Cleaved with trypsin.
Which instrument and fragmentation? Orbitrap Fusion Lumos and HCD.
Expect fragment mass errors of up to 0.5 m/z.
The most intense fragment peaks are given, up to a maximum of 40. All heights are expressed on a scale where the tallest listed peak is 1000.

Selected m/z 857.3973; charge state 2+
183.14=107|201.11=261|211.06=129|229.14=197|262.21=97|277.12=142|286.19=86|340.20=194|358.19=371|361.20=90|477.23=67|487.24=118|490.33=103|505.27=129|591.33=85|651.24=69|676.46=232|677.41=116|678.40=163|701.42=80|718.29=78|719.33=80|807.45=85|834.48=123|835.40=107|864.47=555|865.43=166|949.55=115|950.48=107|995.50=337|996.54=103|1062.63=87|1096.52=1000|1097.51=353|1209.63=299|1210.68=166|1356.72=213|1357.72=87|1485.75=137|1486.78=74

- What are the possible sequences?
    EVEFITMGESTEVDK [99%]

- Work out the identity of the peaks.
  201.11 = a2, 211.06 = b2-H2O, 229.14 = b2, 262.21 = y2, 340.20 = b3-H2O, 358.19 = b3, 361.20 = y3, 477.23 = a4, 487.24 = b4-H2O, 490.33 = y4, 505.27 = b4, 591.33 = y5, 678.40 = y6, 701.42 = b6-H2O, 719.33 = b6, 807.45 = y7, 864.47 = y8, 865.43 = y8 M+1, 995.50 = y9, 996.54 = y9 M+1, 1096.52 = y10, 1097.51 = y10 M+1, 1209.63 = y11, 1210.68 = y11 M+1, 1356.72 = y12, 1357.72 = y12 M+1, 1485.75 = y13, 1486.78 = y13 M+1